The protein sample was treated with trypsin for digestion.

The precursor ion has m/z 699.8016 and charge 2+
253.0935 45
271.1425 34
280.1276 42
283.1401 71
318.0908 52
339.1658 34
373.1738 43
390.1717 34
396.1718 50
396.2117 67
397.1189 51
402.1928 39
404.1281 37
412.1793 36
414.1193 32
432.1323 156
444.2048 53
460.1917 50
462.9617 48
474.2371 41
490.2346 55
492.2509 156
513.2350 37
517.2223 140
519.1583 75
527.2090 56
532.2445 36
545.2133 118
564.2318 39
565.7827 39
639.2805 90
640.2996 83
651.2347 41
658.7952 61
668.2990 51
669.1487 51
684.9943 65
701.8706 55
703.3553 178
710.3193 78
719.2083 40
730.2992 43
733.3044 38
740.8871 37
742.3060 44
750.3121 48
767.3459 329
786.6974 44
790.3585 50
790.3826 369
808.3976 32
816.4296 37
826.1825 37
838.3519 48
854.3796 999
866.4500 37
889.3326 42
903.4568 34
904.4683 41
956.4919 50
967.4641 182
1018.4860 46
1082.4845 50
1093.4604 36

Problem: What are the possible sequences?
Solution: DGGSDISGAM(ox)PYGR
Estimated confidence: 99%
Competing matches: none

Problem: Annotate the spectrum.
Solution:
b5-H2O	414.1193
b5	432.1323
y4	492.2509
a6	517.2223
b6-H2O	527.2090
b6	545.2133
y5	639.2805
y6	710.3193
b9-H2O	742.3060
y7-NH3	750.3121
y7	767.3459
y8-CH4SO	790.3826
y8	854.3796
b10-H2O	889.3326
y9-CH4SO	903.4568
y9	967.4641
y10-CH4SO	1018.4860
y10	1082.4845

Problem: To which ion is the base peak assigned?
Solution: The peak at m/z 854.3796 is assigned to y8, which represents the last 8 residues (SGAMPYGR), charge 1+.